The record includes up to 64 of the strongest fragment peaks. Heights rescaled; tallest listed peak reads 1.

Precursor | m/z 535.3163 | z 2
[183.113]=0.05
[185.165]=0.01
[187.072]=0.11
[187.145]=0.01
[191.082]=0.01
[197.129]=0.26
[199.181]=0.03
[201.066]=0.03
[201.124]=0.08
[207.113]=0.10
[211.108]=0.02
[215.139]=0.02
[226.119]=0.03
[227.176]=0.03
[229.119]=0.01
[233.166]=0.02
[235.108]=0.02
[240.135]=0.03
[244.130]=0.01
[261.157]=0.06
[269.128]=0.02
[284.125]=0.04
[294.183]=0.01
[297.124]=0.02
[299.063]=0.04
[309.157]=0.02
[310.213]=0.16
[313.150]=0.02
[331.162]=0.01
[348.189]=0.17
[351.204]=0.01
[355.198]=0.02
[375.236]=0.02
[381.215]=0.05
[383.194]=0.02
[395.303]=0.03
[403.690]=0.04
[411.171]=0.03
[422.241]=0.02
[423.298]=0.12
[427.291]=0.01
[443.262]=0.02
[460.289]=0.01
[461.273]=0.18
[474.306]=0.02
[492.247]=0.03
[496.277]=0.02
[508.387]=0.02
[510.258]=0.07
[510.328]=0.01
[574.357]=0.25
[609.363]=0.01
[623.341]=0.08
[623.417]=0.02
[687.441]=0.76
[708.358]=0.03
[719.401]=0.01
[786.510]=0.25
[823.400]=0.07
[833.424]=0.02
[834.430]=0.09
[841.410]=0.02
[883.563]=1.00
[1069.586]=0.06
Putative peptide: GEPVLLISNK
Conf.: 99%
Modifications: none; Theoretical neutral mass: 1068.6179 Da; Mass error: +0.1 ppm; Backbone bonds with an ion: 7 of 9; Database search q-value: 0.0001; Taxon: Saccharomyces cerevisiae
Labelled peaks:
| m/z | ion |
|---|---|
| 183.113 | IS-H2O internal |
| 187.072 | b2+ |
| 197.129 | PV internal |
| 199.181 | LL-CO internal |
| 201.124 | IS internal |
| 227.176 | LL internal |
| 244.130 | y2-NH3+ |
| 261.157 | y2+ |
| 284.125 | b3+ |
| 310.213 | PVL internal |
| 331.162 | y3-NH3+ |
| 348.189 | y3+ |
| 355.198 | a4+ |
| 383.194 | b4+ |
| 423.298 | PVLL internal |
| 427.291 | LLIS internal |
| 443.262 | y4-H2O+ |
| 461.273 | y4+ |
| 496.277 | b5+ |
| 574.357 | y5+ |
| 609.363 | b6+ |
| 623.417 | PVLLIS internal |
| 687.441 | y6+ |
| 786.510 | y7+ |
| 883.563 | y8+ |

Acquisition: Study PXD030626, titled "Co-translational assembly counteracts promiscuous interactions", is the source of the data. Species: Saccharomyces cerevisiae. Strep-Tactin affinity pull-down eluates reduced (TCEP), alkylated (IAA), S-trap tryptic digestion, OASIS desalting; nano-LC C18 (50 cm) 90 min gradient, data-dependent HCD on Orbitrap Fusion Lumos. Experimental condition: material: affinity pull-down eluate. The peptides come from proteins digested with trypsin. The measurements were made on Orbitrap Fusion Lumos. Note that fragments of known charge are reported as if singly charged.